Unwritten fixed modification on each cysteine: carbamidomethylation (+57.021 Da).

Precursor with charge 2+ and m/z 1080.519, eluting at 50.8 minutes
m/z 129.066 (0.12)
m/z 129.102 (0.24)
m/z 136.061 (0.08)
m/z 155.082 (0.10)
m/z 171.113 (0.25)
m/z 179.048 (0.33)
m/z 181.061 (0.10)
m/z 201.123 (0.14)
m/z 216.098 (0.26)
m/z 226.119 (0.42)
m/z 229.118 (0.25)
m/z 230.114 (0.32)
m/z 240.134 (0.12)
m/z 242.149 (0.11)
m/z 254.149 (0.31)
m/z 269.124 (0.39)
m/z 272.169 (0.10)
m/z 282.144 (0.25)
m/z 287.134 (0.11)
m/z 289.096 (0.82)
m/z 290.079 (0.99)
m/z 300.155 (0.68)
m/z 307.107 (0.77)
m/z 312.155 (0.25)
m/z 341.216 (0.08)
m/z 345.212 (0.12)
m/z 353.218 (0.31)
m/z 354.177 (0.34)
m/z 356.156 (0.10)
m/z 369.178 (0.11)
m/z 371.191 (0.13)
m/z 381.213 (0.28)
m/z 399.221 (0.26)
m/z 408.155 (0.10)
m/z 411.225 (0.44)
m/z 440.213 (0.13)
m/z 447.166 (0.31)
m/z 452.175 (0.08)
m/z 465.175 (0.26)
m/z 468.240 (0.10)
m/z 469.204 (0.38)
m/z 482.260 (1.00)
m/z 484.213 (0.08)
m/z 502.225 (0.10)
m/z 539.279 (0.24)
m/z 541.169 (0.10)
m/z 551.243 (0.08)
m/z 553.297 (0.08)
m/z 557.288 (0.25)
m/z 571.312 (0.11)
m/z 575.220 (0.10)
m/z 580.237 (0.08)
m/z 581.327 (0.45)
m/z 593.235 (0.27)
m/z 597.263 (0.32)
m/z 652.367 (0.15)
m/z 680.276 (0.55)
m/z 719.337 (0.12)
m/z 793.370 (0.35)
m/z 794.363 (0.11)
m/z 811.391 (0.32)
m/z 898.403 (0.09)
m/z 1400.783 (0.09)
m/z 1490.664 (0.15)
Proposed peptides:
#1 EVAVASLPQQDQTLSQGTQC	99%
Mods: only the fixed ones
Chemical formula: C88H146N26O35S
Monoisotopic mass: 2159.0165 Da
Cleavages seen: 11 of 19
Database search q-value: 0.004
Protein: Myeloblastin (Prtn3, Q61096)
Protein positions: 135-154
Taxon: Mus musculus
Observed mass: 2159.023 Da
Peptide ends: one end was not made by the enzyme
What each peak is: 290.079 (y2-17) | 289.096 (y2-18) | 307.107 (y2) | 300.155 (b3) | 680.276 (y6) | 269.124 (int(QGT-18)) | 469.204 (int(PQQD)) | 354.177 (int(PQQ)) | 179.048 (y1) | 597.263 (int(PQQDQ)) | 447.166 (y4-18) | 381.213 (b4-18) | 593.235 (y5) | 465.175 (y4) | 399.221 (b4) | 282.144 (b3-18) | 557.288 (b6) | 229.118 (b2) | 539.279 (b6-18) | 652.367 (b7-18) | 1490.664 (y13) | 201.123 (a2) | 242.149 (int(AVA)) | 287.134 (int(QGT)) | 575.220 (y5-18) | 408.155 (y3) | 341.216 (int(VAVA))

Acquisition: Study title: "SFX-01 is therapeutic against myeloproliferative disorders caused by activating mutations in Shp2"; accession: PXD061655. The biological source of the sample is Mus musculus. CD11b+ bone marrow cells lysed in 8 M urea with phosphatase inhibitors; 110 µg protein trypsin-digested; desalting and TiO2 phosphopeptide enrichment on AssayMAP Bravo; nanoLC (60 min gradient) on Q Exactive Plus, data-dependent top15. Sample details: material: CD11b+ myeloid bone marrow cells; genotype: Ptpn11 D61G heterozygous; time: 2 h; medium: serum-free medium; extract: TiO2-enriched phosphopeptides. The digestion used trypsin.